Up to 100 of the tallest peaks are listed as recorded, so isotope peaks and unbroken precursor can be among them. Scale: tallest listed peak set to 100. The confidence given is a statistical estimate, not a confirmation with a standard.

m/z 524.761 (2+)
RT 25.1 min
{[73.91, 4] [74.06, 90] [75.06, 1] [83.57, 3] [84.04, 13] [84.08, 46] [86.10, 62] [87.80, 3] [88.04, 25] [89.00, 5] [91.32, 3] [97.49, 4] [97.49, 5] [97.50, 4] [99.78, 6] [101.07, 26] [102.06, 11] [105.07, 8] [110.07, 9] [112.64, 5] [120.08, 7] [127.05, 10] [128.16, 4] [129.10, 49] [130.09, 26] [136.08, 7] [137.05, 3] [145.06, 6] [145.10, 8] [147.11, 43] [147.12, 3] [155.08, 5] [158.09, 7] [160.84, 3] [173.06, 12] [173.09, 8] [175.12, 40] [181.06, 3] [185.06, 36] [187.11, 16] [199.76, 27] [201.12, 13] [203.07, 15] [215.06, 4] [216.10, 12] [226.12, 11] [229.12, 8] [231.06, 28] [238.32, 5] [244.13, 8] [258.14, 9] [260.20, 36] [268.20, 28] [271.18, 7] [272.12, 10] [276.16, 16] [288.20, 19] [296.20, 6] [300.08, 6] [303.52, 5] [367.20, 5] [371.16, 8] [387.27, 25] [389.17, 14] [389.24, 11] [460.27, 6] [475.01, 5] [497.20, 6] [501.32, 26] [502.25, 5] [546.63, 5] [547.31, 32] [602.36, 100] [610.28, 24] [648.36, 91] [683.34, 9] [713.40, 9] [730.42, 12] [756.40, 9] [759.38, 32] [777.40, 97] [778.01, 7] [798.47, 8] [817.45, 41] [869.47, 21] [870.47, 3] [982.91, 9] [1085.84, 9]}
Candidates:
* GDVETSAIEK - 99%
Modifications: none | Theoretical neutral mass: 1047.5084 Da | Intensity explained: 46% | Bond coverage: 8 of 9 | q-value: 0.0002 | From protein: Putative clathrin coat assembly protein ap-1 (A0A3Q0KGX2) | Location: 23-32 | Order not fixed by the main ion series: G1-D2
Fragment assignments:
777.40 y7
648.36 y6
74.06 imm(T)
86.10 imm(L/I)
129.10 y1-H2O
84.08 imm(K-NH3)
147.11 y1
759.38 y7-H2O
547.31 y5
130.09 y1-NH3
88.04 imm(D)
276.16 y2
389.17 internal-ETSA
84.04 imm(E-H2O)
173.06 b2
389.24 y3
102.06 imm(E)
272.12 b3
258.14 y2-H2O
244.13 a3
145.06 a2
460.27 y4
75.06 imm(T) M+1

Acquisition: The biological source of the sample is Schistosoma mansoni. Sample conditions: material: esophageal fragment; time: adult, 45 days after mouse infection. enzyme=trypsin.